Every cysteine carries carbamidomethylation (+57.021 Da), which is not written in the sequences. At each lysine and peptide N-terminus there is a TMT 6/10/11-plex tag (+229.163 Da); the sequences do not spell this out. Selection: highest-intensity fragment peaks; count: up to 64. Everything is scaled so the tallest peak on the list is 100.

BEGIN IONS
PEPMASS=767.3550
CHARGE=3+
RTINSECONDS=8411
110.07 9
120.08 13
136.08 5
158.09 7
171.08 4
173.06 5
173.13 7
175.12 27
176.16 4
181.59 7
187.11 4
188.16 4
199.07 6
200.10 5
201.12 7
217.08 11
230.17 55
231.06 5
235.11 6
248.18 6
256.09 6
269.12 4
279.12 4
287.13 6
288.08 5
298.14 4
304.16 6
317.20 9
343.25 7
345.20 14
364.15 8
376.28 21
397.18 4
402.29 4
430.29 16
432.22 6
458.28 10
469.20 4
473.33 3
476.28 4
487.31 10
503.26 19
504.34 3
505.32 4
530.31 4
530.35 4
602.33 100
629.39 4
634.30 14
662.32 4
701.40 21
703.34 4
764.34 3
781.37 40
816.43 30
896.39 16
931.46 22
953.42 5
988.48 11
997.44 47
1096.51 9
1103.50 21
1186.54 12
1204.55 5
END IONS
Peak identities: [(120.08, "imm(F)"), (158.09, "y1-17"), (173.06, "int GD"), (173.13, "int TV-28"), (175.12, "y1"), (199.07, "int DT-18"), (200.10, "int AQ"), (201.12, "int TV"), (217.08, "int DT"), (230.17, "intact tag"), (231.06, "int DD"), (279.12, "int FM"), (287.13, "y2-17"), (288.08, "int DDG"), (304.16, "y2"), (317.20, "b1"), (364.15, "int TDF"), (402.29, "a2"), (430.29, "b2"), (432.22, "y3"), (487.31, "b3"), (503.26, "y4"), (602.33, "b4"), (634.30, "y5"), (701.40, "b5"), (764.34, "y6-17"), (781.37, "y6"), (816.43, "b6"), (896.39, "y7"), (931.46, "b7"), (988.48, "b8"), (997.44, "y8"), (1096.51, "y9"), (1103.50, "b9"), (1186.54, "b10-18"), (1204.55, "b10")]
Peptide call: SLGDVDDGDTVTDFMAQER, secure
Mods: only the fixed ones | Formula: C92[13C]4H151N24[15N]O38S | Matched intensity: 78% | Cleavages seen: 18 of 18 | Measured neutral mass: 2299.043 Da | Order not shown by the fragments: none

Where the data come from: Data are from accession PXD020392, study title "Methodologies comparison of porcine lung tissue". The specimen is from Sus scrofa domesticus. Conditions of this sample: material: lung tissue; tmt mix: control and hydrogen sulfide inhalation lung samples; fraction: fraction 4. Digestion was done with trypsin. Acquisition details: instrument Orbitrap Fusion Lumos, fragmentation HCD.